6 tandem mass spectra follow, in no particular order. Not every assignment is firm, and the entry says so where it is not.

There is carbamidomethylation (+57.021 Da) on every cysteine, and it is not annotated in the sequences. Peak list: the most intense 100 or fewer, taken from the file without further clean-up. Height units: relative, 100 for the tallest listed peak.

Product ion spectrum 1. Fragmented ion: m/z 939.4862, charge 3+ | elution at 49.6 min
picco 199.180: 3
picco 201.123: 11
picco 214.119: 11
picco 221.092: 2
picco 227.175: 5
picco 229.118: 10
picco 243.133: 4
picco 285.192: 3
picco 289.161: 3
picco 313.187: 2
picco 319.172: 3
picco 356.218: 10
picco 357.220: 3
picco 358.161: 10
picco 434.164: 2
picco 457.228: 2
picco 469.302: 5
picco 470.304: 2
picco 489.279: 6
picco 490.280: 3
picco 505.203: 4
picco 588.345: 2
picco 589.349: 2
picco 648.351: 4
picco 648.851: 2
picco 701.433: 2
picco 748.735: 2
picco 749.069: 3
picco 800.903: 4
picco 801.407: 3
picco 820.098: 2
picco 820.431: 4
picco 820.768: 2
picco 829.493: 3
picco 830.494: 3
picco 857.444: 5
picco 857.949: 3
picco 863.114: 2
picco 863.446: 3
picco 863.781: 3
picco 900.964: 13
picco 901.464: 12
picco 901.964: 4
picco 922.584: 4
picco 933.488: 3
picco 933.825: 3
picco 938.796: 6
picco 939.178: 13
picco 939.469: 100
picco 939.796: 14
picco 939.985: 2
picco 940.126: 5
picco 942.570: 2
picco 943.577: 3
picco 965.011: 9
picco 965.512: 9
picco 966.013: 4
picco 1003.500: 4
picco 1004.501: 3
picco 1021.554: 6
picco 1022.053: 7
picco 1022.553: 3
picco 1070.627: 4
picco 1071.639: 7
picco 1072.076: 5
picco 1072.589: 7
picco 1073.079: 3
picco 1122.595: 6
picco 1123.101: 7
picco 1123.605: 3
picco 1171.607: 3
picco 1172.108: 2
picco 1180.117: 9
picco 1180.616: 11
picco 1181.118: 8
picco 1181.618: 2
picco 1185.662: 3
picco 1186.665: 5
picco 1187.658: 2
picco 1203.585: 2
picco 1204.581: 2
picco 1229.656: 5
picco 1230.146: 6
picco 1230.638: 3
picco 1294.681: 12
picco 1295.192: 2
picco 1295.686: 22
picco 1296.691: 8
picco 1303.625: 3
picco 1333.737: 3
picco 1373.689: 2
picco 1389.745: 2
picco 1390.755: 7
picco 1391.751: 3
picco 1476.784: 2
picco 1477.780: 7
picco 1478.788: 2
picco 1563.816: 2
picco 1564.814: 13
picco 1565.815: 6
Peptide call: DLEVDTTLKSLSQQIENIRSPEGSR with an M+1 precursor - good, 90%
Chemical formula: C117H199N35O45 | Bonds covered: 11 of 24 | Residues the ladder does not order: D1-L2, K9-S10, S12-E16, N17-E22, G23-R25
Annotated peaks: 201.123 is a2+ | 229.118 is b2+ | 319.172 is y3+ | 358.161 is b3+ | 457.228 is b4+ | 800.903 is y14++ | 801.407 is y14++ isotope | 820.098 is y22+++ | 820.431 is y22+++ isotope | 820.768 is y22+++ 2nd isotope | 857.444 is y15++ | 857.949 is y15++ isotope | 863.114 is y23+++ | 863.446 is y23+++ isotope | 863.781 is y23+++ 2nd isotope | 900.964 is b16++ | 901.464 is b16++ isotope | 901.964 is b16++ 2nd isotope | 933.488 is prec-NH3+++ | 933.825 is prec-NH3+++ isotope | 965.011 is y17++ | 965.512 is y17++ isotope | 966.013 is y17++ 2nd isotope | 1021.554 is y18++ | 1022.053 is y18++ isotope | 1022.553 is y18++ 2nd isotope | 1072.076 is y19++ | 1122.595 is y20++ | 1123.101 is y20++ isotope | 1123.605 is y20++ 2nd isotope | 1171.607 is y21-NH3++ | 1172.108 is y21-NH3++ isotope | 1180.117 is y21++ | 1180.616 is y21++ isotope | 1181.118 is y21++ 2nd isotope | 1181.618 is y21++ 3rd isotope | 1229.656 is y22++

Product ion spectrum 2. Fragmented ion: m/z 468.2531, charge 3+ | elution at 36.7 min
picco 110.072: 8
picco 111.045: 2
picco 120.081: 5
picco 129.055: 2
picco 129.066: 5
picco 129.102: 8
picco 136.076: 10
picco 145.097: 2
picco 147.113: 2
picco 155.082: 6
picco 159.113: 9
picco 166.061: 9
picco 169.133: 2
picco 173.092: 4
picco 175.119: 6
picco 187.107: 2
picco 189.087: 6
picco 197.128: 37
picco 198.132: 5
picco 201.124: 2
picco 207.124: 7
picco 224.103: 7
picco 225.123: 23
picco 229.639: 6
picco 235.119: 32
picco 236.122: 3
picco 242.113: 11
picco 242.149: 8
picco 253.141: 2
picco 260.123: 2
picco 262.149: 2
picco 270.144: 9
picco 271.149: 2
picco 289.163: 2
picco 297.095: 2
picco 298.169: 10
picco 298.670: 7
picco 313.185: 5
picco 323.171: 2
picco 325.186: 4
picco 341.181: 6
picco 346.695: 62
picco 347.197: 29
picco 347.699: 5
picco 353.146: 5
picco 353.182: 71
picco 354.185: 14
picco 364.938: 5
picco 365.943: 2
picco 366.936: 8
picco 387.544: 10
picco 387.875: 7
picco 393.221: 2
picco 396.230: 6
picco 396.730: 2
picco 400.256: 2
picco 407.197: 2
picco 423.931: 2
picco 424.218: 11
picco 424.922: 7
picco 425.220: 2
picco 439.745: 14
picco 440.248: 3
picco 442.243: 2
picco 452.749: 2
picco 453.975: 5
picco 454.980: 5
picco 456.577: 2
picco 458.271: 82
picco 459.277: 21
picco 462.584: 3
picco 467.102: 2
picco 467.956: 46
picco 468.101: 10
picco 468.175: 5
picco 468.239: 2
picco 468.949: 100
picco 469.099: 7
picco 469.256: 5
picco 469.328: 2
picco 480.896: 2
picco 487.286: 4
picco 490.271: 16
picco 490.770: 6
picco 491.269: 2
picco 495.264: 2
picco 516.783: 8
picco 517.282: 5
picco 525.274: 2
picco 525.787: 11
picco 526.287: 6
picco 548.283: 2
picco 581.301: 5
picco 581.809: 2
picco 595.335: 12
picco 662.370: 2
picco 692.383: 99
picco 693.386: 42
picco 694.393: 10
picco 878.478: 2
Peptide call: [-17.0265]-QLQATSVPHPVSR - firm, 99%
Chemical formula: C61H99N19O19 | Precursor mass error: +0.7 ppm | Bonds covered: 10 of 12 | Residues the ladder does not order: Q1-L2, P10-V11
Annotated peaks: 110.072 is H immonium | 145.097 is internal-AT-CO | 155.082 is internal-AT-H2O | 159.113 is internal-SV-CO | 173.092 is internal-AT | 175.119 is y1+ | 187.107 is internal-SV | 189.087 is internal-TS | 197.128 is a2+ | 198.132 is a2+ isotope | 207.124 is internal-PH-CO | 225.123 is b2+ | 229.639 is y4++ | 235.119 is internal-PH | 236.122 is internal-PH isotope | 242.113 is internal-ATS-H2O | 242.149 is internal-LQ | 260.123 is internal-ATS | 262.149 is y2+ | 289.163 is y5-H2O++ | 298.169 is y5++ | 298.670 is y5++ isotope | 313.185 is internal-LQA | 325.186 is a3+ | 346.695 is y6++ | 347.197 is y6++ isotope | 347.699 is y6++ 2nd isotope | 353.182 is b3+ | 354.185 is b3+ isotope | 396.230 is y7++ | 396.730 is y7++ isotope | 407.197 is b4-NH3+ | 424.218 is b4+ | 425.220 is b4+ isotope | 439.745 is y8++ | 440.248 is y8++ isotope | 458.271 is y4+ | 459.277 is y4+ isotope | 490.271 is y9++ | 490.770 is y9++ isotope | 491.269 is y9++ 2nd isotope | 516.783 is y10-H2O++ | 517.282 is y10-H2O++ isotope | 525.787 is y10++ | 526.287 is y10++ isotope | 581.301 is y11-NH3++ | 595.335 is y5+ | 692.383 is y6+ | 693.386 is y6+ isotope | 694.393 is y6+ 2nd isotope | 878.478 is y8+

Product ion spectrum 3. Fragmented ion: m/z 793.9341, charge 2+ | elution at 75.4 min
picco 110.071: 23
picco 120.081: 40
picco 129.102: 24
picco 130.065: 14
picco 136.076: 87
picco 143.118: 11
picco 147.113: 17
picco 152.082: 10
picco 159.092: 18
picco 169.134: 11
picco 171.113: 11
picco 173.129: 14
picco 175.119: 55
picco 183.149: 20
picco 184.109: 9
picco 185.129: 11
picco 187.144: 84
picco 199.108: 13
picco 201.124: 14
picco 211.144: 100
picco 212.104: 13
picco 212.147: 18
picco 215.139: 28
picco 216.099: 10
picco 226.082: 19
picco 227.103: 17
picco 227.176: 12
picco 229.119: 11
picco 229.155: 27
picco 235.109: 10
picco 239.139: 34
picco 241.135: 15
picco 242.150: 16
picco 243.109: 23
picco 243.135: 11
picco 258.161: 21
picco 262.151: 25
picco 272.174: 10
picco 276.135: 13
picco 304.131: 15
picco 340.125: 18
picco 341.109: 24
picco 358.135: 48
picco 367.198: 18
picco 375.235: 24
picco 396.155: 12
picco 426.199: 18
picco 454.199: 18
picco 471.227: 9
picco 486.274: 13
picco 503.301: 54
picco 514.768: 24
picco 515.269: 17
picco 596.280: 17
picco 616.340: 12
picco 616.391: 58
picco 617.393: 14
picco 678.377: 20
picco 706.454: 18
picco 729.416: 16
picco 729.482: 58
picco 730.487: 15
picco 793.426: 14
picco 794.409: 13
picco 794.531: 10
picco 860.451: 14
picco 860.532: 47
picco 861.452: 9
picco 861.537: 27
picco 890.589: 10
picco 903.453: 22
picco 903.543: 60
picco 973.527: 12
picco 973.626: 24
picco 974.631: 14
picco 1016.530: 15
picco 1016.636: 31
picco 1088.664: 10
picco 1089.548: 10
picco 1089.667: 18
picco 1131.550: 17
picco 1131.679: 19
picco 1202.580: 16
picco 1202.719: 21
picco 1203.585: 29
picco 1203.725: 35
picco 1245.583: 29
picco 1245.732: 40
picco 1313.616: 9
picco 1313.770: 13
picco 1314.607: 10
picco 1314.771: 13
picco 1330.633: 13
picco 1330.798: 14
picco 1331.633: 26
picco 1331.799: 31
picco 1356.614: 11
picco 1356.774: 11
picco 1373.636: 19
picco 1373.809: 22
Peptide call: [+42.0106]-TIQNDIMLLQLSR - good, 90%
Chemical formula: C68H119N19O22S | Precursor mass error: +2.4 ppm | Bonds covered: 4 of 12 | Residues the ladder does not order: T1-L9
Annotated peaks: 175.119 is y1+ | 229.155 is a2+ | 239.139 is b2-H2O+ | 262.151 is y2+ | 367.198 is b3-H2O+ | 375.235 is y3+ | 486.274 is y4-NH3+ | 503.301 is y4+

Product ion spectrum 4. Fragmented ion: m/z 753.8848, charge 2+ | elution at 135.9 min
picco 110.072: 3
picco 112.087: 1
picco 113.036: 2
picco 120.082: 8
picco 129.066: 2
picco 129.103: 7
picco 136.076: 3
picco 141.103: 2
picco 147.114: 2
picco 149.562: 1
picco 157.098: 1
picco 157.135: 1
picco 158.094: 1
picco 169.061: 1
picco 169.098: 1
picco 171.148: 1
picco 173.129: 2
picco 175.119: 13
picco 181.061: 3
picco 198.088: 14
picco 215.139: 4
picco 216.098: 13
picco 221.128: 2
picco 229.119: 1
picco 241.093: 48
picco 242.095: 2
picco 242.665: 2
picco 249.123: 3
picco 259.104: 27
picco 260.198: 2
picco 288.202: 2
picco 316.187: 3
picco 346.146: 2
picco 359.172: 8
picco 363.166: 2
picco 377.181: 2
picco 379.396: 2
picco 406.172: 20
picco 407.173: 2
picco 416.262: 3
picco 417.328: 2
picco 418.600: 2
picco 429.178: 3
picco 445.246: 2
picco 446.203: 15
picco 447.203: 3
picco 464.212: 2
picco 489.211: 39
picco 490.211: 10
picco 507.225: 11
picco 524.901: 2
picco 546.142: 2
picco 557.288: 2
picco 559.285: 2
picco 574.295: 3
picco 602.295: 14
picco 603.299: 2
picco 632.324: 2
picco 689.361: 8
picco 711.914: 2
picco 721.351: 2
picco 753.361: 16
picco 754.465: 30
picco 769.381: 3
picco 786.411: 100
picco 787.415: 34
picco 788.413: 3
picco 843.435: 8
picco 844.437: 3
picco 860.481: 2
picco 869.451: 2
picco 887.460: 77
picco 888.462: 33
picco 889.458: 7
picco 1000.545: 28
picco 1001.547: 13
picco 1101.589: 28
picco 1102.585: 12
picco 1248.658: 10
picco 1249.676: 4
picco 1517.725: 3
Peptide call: [+43.0058]-SQFTITPGSEQIR - firm, 99%
Chemical formula: C64H103N19O23 | Precursor mass error: +5.1 ppm | Bonds covered: 9 of 12 | Residues the ladder does not order: S1-Q2, G8-E10
Annotated peaks: 112.087 is R-NH3 immonium | 120.082 is F immonium | 158.094 is y1-NH3+ | 175.119 is y1+ | 215.139 is internal-TI | 221.128 is internal-FT-CO | 241.093 is b2-H2O+ | 242.095 is b2-H2O+ isotope | 249.123 is internal-FT | 259.104 is b2+ | 288.202 is y2+ | 316.187 is internal-TIT | 359.172 is internal-QFT-H2O | 377.181 is internal-QFT | 406.172 is b3+ | 407.173 is b3+ isotope | 416.262 is y3+ | 489.211 is b4-H2O+ | 490.211 is b4-H2O+ isotope | 507.225 is b4+ | 602.295 is b5-H2O+ | 603.299 is b5-H2O+ isotope | 689.361 is y6+ | 721.351 is b6+ | 769.381 is y7-NH3+ | 786.411 is y7+ | 787.415 is y7+ isotope | 788.413 is y7+ 2nd isotope | 869.451 is y8-H2O+ | 887.460 is y8+ | 888.462 is y8+ isotope | 889.458 is y8+ 2nd isotope | 1000.545 is y9+ | 1001.547 is y9+ isotope | 1101.589 is y10+ | 1102.585 is y10+ isotope | 1248.658 is y11+

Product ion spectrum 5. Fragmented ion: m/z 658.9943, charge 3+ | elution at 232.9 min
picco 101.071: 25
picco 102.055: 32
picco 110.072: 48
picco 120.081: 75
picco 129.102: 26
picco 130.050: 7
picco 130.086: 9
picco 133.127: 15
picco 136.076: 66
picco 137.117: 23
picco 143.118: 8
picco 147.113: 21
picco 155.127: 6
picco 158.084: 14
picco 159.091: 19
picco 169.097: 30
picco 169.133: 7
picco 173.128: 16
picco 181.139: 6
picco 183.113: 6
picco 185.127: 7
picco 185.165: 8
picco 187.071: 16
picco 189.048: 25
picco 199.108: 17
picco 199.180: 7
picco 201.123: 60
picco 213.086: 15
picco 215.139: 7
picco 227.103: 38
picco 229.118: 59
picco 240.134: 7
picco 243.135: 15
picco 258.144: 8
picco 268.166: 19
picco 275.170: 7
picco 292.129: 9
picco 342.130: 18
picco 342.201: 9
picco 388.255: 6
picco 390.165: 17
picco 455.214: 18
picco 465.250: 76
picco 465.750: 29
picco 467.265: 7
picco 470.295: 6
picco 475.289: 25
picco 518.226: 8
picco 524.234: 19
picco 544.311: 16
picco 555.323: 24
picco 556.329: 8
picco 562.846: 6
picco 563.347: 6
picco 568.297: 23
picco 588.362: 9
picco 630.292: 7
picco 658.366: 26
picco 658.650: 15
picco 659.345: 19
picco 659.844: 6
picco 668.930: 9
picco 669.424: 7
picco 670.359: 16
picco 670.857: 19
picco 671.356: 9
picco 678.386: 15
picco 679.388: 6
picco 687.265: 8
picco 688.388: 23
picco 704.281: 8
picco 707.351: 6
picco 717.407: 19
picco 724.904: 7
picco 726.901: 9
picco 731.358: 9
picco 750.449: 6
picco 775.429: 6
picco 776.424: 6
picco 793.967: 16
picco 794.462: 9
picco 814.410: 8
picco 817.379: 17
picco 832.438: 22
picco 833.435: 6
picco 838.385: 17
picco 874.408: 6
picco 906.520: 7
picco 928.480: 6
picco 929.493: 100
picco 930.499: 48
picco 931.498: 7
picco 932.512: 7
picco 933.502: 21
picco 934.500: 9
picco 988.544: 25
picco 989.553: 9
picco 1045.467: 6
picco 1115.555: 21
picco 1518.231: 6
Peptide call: IDLPEYQGEPDEISIQK with an M+1 precursor - good, 85%
Chemical formula: C87H136N20O32 | Bonds covered: 13 of 16 | Residues the ladder does not order: I1-D2, P4-E5, G8-E9
Annotated peaks: 101.071 is Q immonium | 102.055 is E immonium | 129.102 is y1-H2O+ | 130.086 is y1-NH3+ | 136.076 is Y immonium | 147.113 is y1+ | 201.123 is a2+ | 229.118 is b2+ | 258.144 is y2-NH3+ | 275.170 is y2+ | 342.130 is internal-EPD | 342.201 is b3+ | 388.255 is y3+ | 390.165 is internal-PEY | 455.214 is internal-DLPE | 465.250 is y8++ | 465.750 is y8++ isotope | 475.289 is y4+ | 518.226 is internal-PEYQ | 568.297 is b5+ | 588.362 is y5+ | 717.407 is y6+ | 731.358 is b6+ | 832.438 is y7+ | 833.435 is y7+ isotope | 929.493 is y8+ | 930.499 is y8+ isotope | 931.498 is y8+ 2nd isotope | 1045.467 is b9+ | 1115.555 is y10+

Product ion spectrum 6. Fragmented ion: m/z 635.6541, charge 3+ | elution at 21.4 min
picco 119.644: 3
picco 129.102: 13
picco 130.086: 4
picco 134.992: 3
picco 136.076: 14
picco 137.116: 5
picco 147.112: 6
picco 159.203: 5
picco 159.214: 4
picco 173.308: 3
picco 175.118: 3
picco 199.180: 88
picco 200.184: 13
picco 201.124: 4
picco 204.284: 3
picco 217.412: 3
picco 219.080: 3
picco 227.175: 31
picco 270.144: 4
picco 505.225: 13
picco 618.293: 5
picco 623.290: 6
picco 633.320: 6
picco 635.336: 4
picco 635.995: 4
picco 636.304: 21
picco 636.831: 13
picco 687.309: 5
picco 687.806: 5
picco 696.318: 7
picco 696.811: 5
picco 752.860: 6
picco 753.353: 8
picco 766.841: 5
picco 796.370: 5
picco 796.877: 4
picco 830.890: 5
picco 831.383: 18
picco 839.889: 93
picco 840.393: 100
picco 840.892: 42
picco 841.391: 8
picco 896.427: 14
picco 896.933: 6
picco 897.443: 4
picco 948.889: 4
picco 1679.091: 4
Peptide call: IISSIEQKEEN[+0.9840]KGGEDK - fair, 65%; alternatively IISSIEQ[+0.9840]KEENKGGEDK - speculative, 35%
The peaks do not settle the modification site.
Annotated peaks (best match): 129.102 is y1-H2O+ | 130.086 is y1-NH3+ | 147.112 is y1+ | 199.180 is a2+ | 200.184 is a2+ isotope | 201.124 is internal-IS | 227.175 is b2+ | 505.225 is y5+ | 633.320 is y6+ | 687.309 is y12-H2O++ | 687.806 is y12-H2O++ isotope | 696.318 is y12++ | 752.860 is y13++ | 796.370 is y14++ | 796.877 is y14++ isotope | 830.890 is y15-H2O++ | 831.383 is y15-NH3++ | 839.889 is y15++ | 840.393 is y15++ isotope | 840.892 is y15++ 2nd isotope | 841.391 is y15++ 3rd isotope | 896.427 is y16++ | 896.933 is y16++ isotope

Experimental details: Taxon: Homo sapiens. Proteins were digested with trypsin. The method of fragmentation was HCD.